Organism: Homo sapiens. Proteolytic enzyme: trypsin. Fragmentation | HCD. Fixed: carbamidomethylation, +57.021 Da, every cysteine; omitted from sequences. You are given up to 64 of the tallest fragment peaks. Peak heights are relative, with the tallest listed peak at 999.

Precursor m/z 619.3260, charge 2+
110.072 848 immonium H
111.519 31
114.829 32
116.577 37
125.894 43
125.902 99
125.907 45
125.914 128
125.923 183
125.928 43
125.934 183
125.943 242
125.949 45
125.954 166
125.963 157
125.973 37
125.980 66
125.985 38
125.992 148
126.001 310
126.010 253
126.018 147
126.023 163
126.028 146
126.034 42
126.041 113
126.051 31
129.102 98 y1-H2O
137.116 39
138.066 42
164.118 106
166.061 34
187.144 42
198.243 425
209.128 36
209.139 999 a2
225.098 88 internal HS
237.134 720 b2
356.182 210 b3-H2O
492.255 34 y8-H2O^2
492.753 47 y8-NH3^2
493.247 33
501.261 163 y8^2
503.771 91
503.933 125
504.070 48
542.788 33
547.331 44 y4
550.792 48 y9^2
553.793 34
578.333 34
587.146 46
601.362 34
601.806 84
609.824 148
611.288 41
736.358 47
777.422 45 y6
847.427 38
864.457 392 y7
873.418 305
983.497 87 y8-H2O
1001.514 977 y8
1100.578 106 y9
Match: HVHSTERPFK (near certain, 99%)
PTMs: none
Formula: C55H84N18O15
Theoretical neutral mass: 1236.6364 Da
Organism: Homo sapiens
Measured neutral mass: 1236.637 Da
Order not shown by the fragments: T5-E6, R7-K10